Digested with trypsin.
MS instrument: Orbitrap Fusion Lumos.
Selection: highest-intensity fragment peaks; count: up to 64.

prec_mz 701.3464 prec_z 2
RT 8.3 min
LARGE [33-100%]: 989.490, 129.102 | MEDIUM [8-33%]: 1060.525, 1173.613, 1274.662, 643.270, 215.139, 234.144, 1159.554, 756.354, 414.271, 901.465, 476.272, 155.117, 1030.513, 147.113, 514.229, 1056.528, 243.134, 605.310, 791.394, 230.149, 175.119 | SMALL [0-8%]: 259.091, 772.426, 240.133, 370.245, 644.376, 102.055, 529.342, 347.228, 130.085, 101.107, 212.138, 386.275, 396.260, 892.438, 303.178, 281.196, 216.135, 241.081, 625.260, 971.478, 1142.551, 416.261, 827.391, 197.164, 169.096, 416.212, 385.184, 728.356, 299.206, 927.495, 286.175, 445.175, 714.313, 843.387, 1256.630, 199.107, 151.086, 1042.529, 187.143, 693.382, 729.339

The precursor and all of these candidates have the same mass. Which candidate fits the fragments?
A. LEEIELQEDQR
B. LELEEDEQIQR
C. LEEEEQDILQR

Choose C, LEEEEQDILQR. Matches among the b and y ions: 5 for A, 6 for B and 10 for C.

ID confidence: 0.99
Annotated peaks:
- imm. E, 102.055
- y1, 175.119
- a2, 215.139
- b2, 243.134
- y2, 303.178
- y3, 416.261
- y4, 529.342
- y5, 644.376
- y6, 772.426
- y7, 901.465
- y8, 1030.513
- y9, 1159.554